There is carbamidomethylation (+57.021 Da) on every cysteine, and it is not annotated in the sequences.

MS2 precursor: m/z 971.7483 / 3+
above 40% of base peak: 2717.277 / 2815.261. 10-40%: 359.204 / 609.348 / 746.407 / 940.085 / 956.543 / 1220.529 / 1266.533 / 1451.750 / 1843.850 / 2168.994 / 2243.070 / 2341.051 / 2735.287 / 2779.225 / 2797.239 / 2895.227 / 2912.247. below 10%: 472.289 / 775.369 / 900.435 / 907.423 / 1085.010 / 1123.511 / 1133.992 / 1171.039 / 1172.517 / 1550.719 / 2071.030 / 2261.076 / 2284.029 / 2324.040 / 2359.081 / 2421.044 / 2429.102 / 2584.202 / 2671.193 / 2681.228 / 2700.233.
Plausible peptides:
  SGSGSVGN[+0.9840]GSSRY[+79.9663]SPSQNS[+79.9663]PIHHIPSR, probability 90%
PTMs: deamidation on N8, phosphorylation on Y13 and phosphorylation on S19 | Chemical formula: C113H179N39O48P2 | Mass error: -0.3 ppm | Explained intensity: 29% | Backbone bonds with an ion: 7 of 26 | Protein match: Bcl-2-associated transcription factor 1 (BCLAF1, Q9NYF8) | Residues: 272-298 | Precursor neutral mass: 2912.223 Da
What each peak is:
359.204	y3
472.289	y4
609.348	y5
746.407	y6
775.369	y13^2+
956.543	y8
1085.010	y19-98^2+
1133.992	y19^2+
1171.039	y21-98^2+
1451.750	y13-98
2168.994	y19-98
2284.029	y20-98
2341.051	y21-98
2671.193	y25-98

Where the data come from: Organism of origin: Homo sapiens. Proteins were cut into peptides with trypsin. Instrument: Q Exactive HF-X. The peak lists were processed by MaxQuant, which moves fragments of known charge to their 1+ m/z.